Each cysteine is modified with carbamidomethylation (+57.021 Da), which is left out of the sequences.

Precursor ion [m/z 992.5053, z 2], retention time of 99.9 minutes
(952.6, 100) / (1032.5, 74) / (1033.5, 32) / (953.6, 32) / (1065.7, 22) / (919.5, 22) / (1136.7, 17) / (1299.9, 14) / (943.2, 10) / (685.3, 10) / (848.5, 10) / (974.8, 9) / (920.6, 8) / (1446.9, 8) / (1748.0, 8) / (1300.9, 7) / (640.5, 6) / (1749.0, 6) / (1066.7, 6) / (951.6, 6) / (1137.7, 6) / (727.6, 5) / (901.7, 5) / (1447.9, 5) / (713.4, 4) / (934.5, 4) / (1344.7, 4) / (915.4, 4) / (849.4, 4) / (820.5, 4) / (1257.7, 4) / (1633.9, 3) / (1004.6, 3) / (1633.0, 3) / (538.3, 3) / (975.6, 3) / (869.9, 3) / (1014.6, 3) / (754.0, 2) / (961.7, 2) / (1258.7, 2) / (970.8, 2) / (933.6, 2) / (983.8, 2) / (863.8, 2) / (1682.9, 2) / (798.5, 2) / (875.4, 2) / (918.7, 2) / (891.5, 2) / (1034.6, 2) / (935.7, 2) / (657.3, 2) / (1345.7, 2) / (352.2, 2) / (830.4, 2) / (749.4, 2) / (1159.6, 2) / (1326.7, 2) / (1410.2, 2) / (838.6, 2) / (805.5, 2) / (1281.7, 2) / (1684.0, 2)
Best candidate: VHDGEFYALPQSPQLFK(+8.01), near certain, 99%
Mods: a heavy SILAC label on K17 | Elemental formula: C87[13C]6H134N20[15N]2O26 | Calculated monoisotopic mass: 1982.9982 Da | Mass error: -1.1 ppm | Share of listed intensity explained: 87% | Cleavages seen: 11 of 16 | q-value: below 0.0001 | Measured neutral mass: 1982.996 Da | Residues the ladder does not order: G4-E5, P10-Q11, P13-L15, F16-K17
Interpreted peaks:
352.2 b3
538.3 b5
640.5 y5
685.3 b6
727.6 y6
820.5 a7
830.4 b7-H2O
838.6 y7-NH3
848.5 b7
849.4 b7 13C
891.5 a8
919.5 b8
920.6 b8 13C
943.2 y16(2+)
952.6 y8
953.6 y8 13C
983.8 precursor-H2O(2+)
1004.6 a9
1014.6 b9-H2O
1032.5 b9
1033.5 b9 13C
1065.7 y9
1066.7 y9 13C
1136.7 y10
1137.7 y10 13C
1257.7 b11
1258.7 b11 13C
1281.7 y11-H2O
1299.9 y11
1300.9 y11 13C
1326.7 b12-H2O
1344.7 b12
1345.7 b12 13C
1446.9 y12
1447.9 y12 13C
1633.0 y14
1633.9 y14 13C
1682.9 b15
1684.0 b15 13C
1748.0 y15
1749.0 y15 13C

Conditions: Sample: Staphylococcus aureus subsp. aureus str. Newman. Proteins were cut into peptides with trypsin. Fragmentation | CID. Low-resolution MS/MS; allow 0.5 m/z on fragment masses.